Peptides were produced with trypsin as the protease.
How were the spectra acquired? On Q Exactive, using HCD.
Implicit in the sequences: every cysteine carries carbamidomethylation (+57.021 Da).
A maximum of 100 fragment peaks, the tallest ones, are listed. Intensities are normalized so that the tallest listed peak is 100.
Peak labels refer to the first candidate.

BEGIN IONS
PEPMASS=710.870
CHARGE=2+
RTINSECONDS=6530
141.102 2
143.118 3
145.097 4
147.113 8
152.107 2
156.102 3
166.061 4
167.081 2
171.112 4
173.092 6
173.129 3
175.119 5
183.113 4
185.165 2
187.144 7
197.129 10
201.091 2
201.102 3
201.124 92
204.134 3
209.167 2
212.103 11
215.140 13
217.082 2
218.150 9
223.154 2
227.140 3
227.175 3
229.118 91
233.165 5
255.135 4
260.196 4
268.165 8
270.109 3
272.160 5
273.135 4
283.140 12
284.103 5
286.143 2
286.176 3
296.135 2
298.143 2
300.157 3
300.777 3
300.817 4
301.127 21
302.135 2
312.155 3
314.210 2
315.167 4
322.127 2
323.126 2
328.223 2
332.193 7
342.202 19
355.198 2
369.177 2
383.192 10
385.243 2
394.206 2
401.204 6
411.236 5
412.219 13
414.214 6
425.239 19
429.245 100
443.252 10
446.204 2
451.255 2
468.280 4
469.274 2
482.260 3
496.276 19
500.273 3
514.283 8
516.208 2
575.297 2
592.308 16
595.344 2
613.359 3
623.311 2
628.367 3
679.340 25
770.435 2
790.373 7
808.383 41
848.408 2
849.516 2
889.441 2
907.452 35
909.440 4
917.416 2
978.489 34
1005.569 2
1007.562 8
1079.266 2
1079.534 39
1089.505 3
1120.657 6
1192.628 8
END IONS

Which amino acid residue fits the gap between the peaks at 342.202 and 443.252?
The separation is 101.050, consistent with threonine (T) at residue mass 101.048.

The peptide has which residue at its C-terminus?
Lysine, written K.

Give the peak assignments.
147.113 → y1
218.150 → y2
332.193 → y3
429.245 → y4
592.308 → y5
679.340 → y6
808.383 → y7
907.452 → y8
978.489 → y9
1079.534 → y10
1192.628 → y11
229.118 → b2
342.202 → b3
443.252 → b4
514.283 → b5
613.359 → b6
315.167 → y3-NH3
411.236 → y4-H2O
412.219 → y4-NH3
790.373 → y7-H2O
889.441 → y8-H2O
425.239 → b4-H2O
496.276 → b5-H2O
595.344 → b6-H2O
201.124 → a2
314.210 → a3
143.118 → AV-CO internal
145.097 → TA-CO internal
171.112 → AV internal
173.092 → TA internal
187.144 → LT-CO internal
197.129 → LT-H2O internal
212.103 → PN internal
215.140 → LT internal
217.082 → ES internal
227.175 → LL internal
268.165 → LTA-H2O internal
272.160 → TAV internal
283.140 → PNA internal
286.176 → LTA internal
300.157 → AVE internal
328.223 → LLT internal
385.243 → LTAV internal
401.204 → TAVE internal
446.204 → YPNA internal

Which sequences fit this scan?
DLLTAVESYPNAK
Est. probability: 99%
Competing matches: none in contention